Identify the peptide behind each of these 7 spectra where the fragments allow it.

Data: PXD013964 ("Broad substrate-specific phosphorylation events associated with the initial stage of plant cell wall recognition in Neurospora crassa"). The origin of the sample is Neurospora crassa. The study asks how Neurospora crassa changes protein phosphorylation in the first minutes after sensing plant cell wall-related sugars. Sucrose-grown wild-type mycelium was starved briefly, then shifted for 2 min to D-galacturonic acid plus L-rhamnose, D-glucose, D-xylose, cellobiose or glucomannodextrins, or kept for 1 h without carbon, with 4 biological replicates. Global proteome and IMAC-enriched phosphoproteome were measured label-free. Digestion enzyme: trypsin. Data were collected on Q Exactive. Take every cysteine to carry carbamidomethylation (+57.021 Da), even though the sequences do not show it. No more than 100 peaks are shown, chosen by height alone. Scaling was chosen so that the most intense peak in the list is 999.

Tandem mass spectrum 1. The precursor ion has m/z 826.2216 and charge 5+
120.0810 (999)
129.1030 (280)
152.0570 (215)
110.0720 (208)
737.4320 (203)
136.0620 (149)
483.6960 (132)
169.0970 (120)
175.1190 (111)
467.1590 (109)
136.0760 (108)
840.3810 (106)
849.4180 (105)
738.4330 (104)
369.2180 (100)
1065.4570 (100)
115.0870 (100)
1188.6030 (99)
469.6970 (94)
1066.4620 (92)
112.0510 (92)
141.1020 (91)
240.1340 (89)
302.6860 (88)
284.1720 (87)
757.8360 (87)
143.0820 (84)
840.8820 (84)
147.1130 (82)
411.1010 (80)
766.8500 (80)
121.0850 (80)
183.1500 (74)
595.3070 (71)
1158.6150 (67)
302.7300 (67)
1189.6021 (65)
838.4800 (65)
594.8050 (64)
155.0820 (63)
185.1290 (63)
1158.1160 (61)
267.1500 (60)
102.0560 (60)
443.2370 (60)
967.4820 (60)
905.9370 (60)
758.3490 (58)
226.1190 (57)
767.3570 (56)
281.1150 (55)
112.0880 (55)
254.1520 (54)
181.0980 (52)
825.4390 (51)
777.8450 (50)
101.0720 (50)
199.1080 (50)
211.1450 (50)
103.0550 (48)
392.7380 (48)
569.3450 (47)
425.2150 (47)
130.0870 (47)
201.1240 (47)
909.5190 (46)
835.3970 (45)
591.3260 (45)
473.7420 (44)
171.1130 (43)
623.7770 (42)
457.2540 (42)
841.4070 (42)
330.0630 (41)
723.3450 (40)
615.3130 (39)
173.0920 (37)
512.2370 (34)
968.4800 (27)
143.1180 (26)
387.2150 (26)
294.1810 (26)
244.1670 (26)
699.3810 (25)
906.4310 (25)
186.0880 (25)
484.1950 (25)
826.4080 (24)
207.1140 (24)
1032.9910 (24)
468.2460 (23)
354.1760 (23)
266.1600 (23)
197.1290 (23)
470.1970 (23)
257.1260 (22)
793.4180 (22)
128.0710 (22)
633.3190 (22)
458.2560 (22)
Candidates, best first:
  RFTAES[Phospho]GHVPTLSSFIPGSQRPPEPIEFAATPAATLHK selected as M+2	tentative, 55%
  RFT[Phospho]AESGHVPTLSSFIPGSQRPPEPIEFAATPAATLHK selected as M+2	doubtful, 35%
Peak annotations (top candidate):
- 101.0720: Imm-Q
- 102.0560: Imm-E
- 110.0720: Imm-H
- 112.0880: Imm-R-NH3
- 120.0810: Imm-F
- 121.0850: Imm-F+i
- 129.1030: y1-H2O
- 130.0870: y1-NH3
- 147.1130: y1
- 240.1340: internal-PAA
- 266.1600: y2-H2O
- 267.1500: y2-NH3
- 284.1720: y2
- 369.2180: y7^2
- 387.2150: b3-H2O
- 457.2540: y13^3
- 483.6960: b8^2
- 484.1950: b8^2+i
- 569.3450: y5
- 591.3260: internal-PAATLH
- 737.4320: y7
- 738.4330: y7+i
- 766.8500: b14-H2O^2
- 767.3570: b14-H2O^2+i
- 838.4800: y8
- 840.3810: b15-H2O^2
- 840.8820: b15-H2O^2+i
- 905.9370: b16^2
- 906.4310: b16^2+i
- 909.5190: y9
- 967.4820: b9-H3PO4
- 968.4800: b9-H3PO4+i
- 1065.4570: b9
- 1066.4620: b9+i
- 1158.1160: y22^2
- 1158.6150: y22^2+i

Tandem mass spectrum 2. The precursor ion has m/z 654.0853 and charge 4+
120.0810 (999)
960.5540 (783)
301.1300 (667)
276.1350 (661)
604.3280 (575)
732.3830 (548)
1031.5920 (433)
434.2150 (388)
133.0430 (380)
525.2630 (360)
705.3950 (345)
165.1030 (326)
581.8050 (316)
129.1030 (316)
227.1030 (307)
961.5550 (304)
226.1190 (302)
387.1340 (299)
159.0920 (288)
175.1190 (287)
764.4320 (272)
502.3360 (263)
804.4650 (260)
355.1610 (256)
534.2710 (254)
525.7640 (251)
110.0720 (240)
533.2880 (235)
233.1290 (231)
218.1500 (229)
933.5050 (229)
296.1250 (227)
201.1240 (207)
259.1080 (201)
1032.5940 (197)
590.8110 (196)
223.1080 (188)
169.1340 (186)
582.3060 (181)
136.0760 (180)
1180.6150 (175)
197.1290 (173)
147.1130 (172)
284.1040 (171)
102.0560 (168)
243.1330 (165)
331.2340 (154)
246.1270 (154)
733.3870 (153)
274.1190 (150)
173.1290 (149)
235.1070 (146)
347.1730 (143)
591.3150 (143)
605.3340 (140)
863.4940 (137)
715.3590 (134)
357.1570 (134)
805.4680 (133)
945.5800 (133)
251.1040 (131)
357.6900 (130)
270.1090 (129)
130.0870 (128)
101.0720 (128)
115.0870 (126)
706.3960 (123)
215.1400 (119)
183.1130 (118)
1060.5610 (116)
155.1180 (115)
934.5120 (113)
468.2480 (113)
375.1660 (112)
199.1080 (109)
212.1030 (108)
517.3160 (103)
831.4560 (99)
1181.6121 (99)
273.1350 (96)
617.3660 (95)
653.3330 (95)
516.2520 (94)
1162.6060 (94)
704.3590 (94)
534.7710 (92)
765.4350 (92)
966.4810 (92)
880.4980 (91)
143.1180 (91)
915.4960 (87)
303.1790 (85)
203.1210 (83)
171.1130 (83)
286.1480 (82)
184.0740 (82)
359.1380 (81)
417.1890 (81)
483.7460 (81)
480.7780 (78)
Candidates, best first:
  YHSLAGTHVTLPECLEVTSWIAK selected as M+1	confident, 99%
Peak annotations:
- 102.0560: Imm-E
- 110.0720: Imm-H
- 129.1030: y1-H2O
- 130.0870: y1-NH3
- 133.0430: Imm-C(cam)
- 136.0760: Imm-Y
- 147.1130: y1
- 159.0920: Imm-W
- 201.1240: y2-NH3
- 218.1500: y2
- 273.1350: a2
- 301.1300: b2
- 331.2340: y3
- 357.1570: internal-TSW-H2O
- 375.1660: internal-TSW
- 387.1340: internal-PEC
- 434.2150: b8^2
- 483.7460: b9^2
- 517.3160: y4
- 525.2630: b10-H2O^2
- 525.7640: b10-H2O^2+i
- 534.2710: b10^2
- 534.7710: b10^2+i
- 581.8050: b11-H2O^2
- 582.3060: b11-H2O^2+i
- 590.8110: b11^2
- 591.3150: b11^2+i
- 705.3950: y6
- 706.3960: y6+i
- 804.4650: y7
- 805.4680: y7+i
- 915.4960: y8-H2O
- 933.5050: y8
- 934.5120: y8+i
- 966.4810: b9
- 1162.6060: b11-H2O
- 1180.6150: b11
- 1181.6121: b11+i

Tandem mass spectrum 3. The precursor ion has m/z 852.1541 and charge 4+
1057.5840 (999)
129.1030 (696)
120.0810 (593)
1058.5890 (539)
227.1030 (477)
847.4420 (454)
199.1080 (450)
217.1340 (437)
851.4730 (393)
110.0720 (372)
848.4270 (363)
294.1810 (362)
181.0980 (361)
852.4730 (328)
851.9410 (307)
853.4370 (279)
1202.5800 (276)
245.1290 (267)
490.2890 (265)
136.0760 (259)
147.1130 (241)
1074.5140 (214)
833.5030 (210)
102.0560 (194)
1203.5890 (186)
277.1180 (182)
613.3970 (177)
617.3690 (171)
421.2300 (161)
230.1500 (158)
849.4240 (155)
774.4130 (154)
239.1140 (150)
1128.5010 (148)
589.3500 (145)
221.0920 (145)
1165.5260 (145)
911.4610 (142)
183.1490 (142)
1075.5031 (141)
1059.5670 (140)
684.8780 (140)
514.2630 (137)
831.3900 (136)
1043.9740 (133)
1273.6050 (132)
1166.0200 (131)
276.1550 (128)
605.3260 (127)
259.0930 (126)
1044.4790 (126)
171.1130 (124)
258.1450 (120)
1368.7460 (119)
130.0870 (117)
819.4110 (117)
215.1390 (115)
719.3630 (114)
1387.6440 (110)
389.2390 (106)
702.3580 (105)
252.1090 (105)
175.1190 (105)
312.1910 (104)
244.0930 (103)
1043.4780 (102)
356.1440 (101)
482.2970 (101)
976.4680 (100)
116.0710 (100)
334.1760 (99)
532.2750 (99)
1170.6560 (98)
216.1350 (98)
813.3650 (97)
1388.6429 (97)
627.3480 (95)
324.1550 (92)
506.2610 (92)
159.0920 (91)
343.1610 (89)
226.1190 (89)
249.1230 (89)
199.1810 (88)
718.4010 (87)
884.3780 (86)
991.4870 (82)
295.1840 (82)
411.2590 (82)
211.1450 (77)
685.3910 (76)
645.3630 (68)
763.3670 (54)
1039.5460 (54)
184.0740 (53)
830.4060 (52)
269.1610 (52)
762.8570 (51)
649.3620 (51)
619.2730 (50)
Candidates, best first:
  TKFEVNEPEPFFEEGVHNAPEEEEVTLEK selected as M+2	confident, 99%
Peak annotations:
- 102.0560: Imm-E
- 110.0720: Imm-H
- 120.0810: Imm-F
- 129.1030: y1-H2O
- 130.0870: y1-NH3
- 147.1130: y1
- 230.1500: b2
- 258.1450: y2-H2O
- 276.1550: y2
- 324.1550: internal-PEP
- 343.1610: internal-EVN
- 356.1440: internal-EPE
- 389.2390: y3
- 490.2890: y4
- 506.2610: b4
- 589.3500: y5
- 605.3260: b5
- 702.3580: b6-NH3
- 718.4010: y6
- 719.3630: b6
- 762.8570: y13^2
- 830.4060: b7-H2O
- 831.3900: b7-NH3
- 847.4420: y7
- 848.4270: b7
- 849.4240: b7+i
- 976.4680: y8
- 1043.4780: y18^2
- 1043.9740: y18^2+i
- 1044.4790: y18^2+2i
- 1074.5140: b9
- 1165.5260: y20^2
- 1166.0200: y20^2+i
- 1202.5800: y10
- 1203.5890: y10+i
- 1273.6050: y11
- 1387.6440: y12
- 1388.6429: y12+i

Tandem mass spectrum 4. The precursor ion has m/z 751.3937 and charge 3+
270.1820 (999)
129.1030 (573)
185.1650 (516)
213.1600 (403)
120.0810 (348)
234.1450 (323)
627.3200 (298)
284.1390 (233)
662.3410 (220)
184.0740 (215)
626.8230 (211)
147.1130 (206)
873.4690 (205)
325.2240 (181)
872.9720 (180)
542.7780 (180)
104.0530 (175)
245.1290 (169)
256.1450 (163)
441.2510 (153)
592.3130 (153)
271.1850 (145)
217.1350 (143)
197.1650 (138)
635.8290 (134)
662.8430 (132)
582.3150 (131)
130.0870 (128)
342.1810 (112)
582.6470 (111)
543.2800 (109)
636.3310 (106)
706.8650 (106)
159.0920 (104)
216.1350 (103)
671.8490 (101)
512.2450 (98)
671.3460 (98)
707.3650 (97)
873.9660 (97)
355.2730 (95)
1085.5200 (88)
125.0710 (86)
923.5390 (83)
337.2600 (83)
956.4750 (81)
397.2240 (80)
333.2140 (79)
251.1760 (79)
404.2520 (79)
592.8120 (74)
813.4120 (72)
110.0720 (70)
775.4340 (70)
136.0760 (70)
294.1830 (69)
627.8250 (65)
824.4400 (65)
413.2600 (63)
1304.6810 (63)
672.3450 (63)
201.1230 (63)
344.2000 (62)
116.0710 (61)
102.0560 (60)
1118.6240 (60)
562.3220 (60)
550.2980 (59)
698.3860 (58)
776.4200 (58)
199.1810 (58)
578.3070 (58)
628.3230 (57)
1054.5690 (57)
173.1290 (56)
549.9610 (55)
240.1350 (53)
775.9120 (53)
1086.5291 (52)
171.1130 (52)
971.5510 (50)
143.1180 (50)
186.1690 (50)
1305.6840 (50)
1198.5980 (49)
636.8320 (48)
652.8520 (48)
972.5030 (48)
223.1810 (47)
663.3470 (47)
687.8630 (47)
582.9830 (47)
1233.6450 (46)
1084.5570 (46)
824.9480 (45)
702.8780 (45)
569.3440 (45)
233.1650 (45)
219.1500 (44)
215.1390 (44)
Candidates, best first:
  KLLPWLDGMLEE[Methyl]DEKFFK	fairly confident, 85%
Peak annotations:
- 102.0560: Imm-E
- 104.0530: Imm-M
- 120.0810: Imm-F
- 129.1030: y1-H2O
- 130.0870: y1-NH3
- 147.1130: y1
- 159.0920: Imm-W
- 294.1830: y2
- 337.2600: b3-H2O
- 355.2730: b3
- 441.2510: y3
- 569.3440: y4
- 698.3860: y5
- 813.4120: y6
- 923.5390: b8
- 956.4750: y7
- 1054.5690: b9
- 1085.5200: y8
- 1086.5291: y8+i
- 1198.5980: y9

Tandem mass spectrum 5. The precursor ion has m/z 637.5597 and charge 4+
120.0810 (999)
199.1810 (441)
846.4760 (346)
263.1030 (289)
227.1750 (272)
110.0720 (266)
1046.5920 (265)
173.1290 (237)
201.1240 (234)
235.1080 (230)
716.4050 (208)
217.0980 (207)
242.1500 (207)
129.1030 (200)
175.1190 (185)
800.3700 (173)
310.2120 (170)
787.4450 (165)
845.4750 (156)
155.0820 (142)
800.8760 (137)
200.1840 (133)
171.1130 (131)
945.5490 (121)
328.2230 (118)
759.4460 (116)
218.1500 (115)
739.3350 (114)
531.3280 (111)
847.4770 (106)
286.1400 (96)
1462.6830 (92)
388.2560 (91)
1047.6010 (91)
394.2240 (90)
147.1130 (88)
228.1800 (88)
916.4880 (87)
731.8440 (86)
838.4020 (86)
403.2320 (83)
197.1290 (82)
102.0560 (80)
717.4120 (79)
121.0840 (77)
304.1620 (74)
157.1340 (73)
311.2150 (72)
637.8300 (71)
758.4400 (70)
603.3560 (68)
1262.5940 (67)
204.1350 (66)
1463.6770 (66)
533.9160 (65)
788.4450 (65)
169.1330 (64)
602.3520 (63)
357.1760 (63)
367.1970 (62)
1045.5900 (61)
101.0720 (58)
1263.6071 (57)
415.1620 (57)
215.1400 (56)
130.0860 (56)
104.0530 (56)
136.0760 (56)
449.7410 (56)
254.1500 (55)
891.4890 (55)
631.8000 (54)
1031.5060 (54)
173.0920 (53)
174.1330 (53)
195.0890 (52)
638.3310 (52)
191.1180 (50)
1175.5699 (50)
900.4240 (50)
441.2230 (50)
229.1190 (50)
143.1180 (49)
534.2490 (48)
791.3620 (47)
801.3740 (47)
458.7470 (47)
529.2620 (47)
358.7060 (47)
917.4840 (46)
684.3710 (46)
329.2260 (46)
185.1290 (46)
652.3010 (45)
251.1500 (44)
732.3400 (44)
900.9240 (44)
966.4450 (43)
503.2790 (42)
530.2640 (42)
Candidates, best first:
  FDLGALMSLHGE[Methyl]SGSDEAGQKVER	fairly confident, 90%
Peak annotations:
- 101.0720: Imm-Q
- 102.0560: Imm-E
- 104.0530: Imm-M
- 110.0720: Imm-H
- 120.0810: Imm-F
- 121.0840: Imm-F+i
- 175.1190: y1
- 235.1080: a2
- 242.1500: internal-LGA
- 263.1030: b2
- 286.1400: internal-DLG
- 304.1620: y2
- 357.1760: internal-DLGA
- 358.7060: y6^2
- 394.2240: y7^2
- 403.2320: y3
- 449.7410: y8-H2O^2
- 458.7470: y8^2
- 531.3280: y4
- 533.9160: y15^3
- 534.2490: y15^3+i
- 631.8000: y12^2
- 716.4050: y6
- 717.4120: y6+i
- 731.8440: y14^2
- 732.3400: y14^2+i
- 787.4450: y7
- 788.4450: y7+i
- 791.3620: y15-H2O^2
- 800.3700: y15^2
- 800.8760: y15^2+i
- 801.3740: y15^2+2i
- 900.4240: y17^2
- 900.9240: y17^2+i
- 916.4880: y8
- 917.4840: y8+i
- 1031.5060: y9
- 1175.5699: y11
- 1262.5940: y12
- 1263.6071: y12+i
- 1462.6830: y14
- 1463.6770: y14+i

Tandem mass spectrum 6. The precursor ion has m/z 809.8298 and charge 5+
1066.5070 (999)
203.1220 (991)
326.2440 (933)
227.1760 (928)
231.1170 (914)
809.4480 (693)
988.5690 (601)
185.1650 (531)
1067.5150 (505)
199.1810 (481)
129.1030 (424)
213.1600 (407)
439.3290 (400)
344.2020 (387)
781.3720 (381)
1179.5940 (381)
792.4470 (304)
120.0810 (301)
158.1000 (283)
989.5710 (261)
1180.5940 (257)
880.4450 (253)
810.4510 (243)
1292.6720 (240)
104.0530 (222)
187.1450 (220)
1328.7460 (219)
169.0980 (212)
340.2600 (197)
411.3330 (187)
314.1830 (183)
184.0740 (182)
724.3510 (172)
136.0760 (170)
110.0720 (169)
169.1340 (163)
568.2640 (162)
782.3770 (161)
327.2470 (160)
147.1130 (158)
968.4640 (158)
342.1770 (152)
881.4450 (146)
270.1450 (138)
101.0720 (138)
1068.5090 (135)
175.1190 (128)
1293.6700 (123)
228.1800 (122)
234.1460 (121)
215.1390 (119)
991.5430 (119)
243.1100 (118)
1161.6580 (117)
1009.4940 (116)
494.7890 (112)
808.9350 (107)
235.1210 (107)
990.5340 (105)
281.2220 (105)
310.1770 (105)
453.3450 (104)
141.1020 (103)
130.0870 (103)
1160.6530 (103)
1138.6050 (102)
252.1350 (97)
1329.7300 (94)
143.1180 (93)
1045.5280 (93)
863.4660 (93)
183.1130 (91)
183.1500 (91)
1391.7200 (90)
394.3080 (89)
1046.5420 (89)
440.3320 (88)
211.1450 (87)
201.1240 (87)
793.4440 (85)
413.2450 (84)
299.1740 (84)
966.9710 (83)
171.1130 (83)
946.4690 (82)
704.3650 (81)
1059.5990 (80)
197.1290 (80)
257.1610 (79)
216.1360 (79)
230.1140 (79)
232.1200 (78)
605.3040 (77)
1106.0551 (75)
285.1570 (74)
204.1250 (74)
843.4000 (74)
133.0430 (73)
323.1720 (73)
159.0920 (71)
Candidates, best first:
  MVLVGAGGVPHEQLVEM[Oxidation]ADKYFSKLPATAPVSSASILSK selected as M+1	fairly confident, 85%
Peak annotations:
- 101.0720: Imm-Q
- 104.0530: Imm-M
- 110.0720: Imm-H
- 120.0810: Imm-F
- 129.1030: y1-H2O
- 130.0870: y1-NH3
- 136.0760: Imm-Y
- 147.1130: y1
- 203.1220: a2
- 204.1250: a2+i
- 216.1360: y2-H2O
- 231.1170: b2
- 232.1200: b2+i
- 234.1460: y2
- 243.1100: internal-GAGG
- 252.1350: internal-PAT-H2O
- 270.1450: internal-PAT
- 285.1570: internal-VGAG
- 344.2020: b3
- 494.7890: y10^2
- 605.3040: internal-PHEQL
- 792.4470: y8
- 793.4440: y8+i
- 966.9710: b19-NH3^2
- 988.5690: y10
- 989.5710: y10+i
- 1059.5990: y11
- 1160.6530: y12
- 1161.6580: y12+i
- 1328.7460: y14

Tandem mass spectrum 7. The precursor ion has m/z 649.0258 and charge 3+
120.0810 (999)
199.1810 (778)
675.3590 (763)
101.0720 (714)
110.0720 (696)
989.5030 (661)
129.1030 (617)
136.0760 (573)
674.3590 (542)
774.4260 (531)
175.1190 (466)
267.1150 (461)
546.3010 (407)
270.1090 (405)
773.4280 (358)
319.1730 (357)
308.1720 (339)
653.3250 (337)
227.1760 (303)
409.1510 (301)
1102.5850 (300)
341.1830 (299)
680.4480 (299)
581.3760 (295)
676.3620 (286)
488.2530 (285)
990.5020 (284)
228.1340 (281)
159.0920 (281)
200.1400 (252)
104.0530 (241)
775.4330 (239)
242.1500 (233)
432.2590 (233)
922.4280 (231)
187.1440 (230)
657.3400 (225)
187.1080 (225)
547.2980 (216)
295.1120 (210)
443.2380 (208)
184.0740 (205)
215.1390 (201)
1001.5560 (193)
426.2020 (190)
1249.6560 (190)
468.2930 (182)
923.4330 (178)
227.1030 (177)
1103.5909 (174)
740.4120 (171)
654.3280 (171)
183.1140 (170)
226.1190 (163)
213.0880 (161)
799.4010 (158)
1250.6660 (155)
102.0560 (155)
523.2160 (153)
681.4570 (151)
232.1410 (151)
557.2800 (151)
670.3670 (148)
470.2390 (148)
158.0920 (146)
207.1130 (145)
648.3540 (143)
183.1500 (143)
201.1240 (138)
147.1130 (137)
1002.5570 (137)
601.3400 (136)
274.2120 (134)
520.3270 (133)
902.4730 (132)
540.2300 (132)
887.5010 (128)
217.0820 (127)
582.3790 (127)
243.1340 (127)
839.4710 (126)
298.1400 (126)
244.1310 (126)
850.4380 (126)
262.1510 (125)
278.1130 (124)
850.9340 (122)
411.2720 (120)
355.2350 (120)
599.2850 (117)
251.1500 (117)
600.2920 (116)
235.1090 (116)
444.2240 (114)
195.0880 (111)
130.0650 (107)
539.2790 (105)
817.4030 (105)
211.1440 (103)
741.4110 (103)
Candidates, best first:
  ILQPDKFISEVQNLGSR selected as M+1	confident, 99%
Peak annotations:
- 101.0720: Imm-Q
- 102.0560: Imm-E
- 120.0810: Imm-F
- 158.0920: y1-NH3
- 175.1190: y1
- 199.1810: a2
- 227.1760: b2
- 262.1510: y2
- 319.1730: y3
- 341.1830: internal-PDK
- 355.2350: b3
- 432.2590: y4
- 488.2530: internal-PDKF
- 546.3010: y5
- 601.3400: internal-PDKFI
- 674.3590: y6
- 675.3590: y6+i
- 676.3620: y6+2i
- 773.4280: y7
- 774.4260: y7+i
- 775.4330: y7+2i
- 850.4380: y15-H2O^2
- 850.9340: y15-H2O^2+i
- 902.4730: y8
- 989.5030: y9
- 990.5020: y9+i
- 1102.5850: y10
- 1103.5909: y10+i
- 1249.6560: y11
- 1250.6660: y11+i